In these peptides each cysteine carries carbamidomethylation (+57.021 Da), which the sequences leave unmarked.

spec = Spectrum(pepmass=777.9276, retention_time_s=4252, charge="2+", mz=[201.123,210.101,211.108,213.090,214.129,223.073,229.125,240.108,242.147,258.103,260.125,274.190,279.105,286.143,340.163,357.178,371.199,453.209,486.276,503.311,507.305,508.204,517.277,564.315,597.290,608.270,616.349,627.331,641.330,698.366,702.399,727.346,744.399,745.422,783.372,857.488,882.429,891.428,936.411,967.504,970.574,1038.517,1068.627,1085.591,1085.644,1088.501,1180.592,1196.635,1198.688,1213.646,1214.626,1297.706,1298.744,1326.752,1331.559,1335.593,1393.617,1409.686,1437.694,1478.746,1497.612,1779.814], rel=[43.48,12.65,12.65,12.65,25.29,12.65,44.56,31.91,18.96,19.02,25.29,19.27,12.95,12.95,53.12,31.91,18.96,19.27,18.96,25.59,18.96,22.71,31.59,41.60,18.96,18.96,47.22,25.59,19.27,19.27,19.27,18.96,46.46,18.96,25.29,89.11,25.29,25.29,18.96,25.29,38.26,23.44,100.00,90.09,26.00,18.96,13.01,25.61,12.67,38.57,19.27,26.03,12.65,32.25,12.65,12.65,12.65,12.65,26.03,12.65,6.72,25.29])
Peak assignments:
201.123  a2
211.108  b2-H2O
274.190  y2
357.178  internal LQD
371.199  y3-NH3
517.277  y4
616.349  y5
698.366  b6
744.399  y6
857.488  y7
970.574  y8
1085.591  y9
1196.635  y10-NH3
1213.646  y10
1326.752  y11
Candidate peptides:
1) EVLQDLLQVENVR	0.99
Modified residues: none | Molecular formula: C67H115N19O23 | Theoretical neutral mass: 1553.8413 Da | Mass error: -0.4 ppm | Explained intensity: 35% | Bonds covered: 9 of 12 | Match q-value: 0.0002 | Residues the ladder does not order: E1-V2, E10-N11, V12-R13

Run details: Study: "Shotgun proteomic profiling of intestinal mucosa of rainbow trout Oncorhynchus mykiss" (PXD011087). Species sampled: Oncorhynchus mykiss. The sample: material: posterior intestinal mucosa; treatment: Yersinia ruckeri biotype 2 (A7959-11) bath exposure; time: 3 days post exposure; extract: FASP tryptic digest. The protease used was trypsin. MS used: TripleTOF 5600.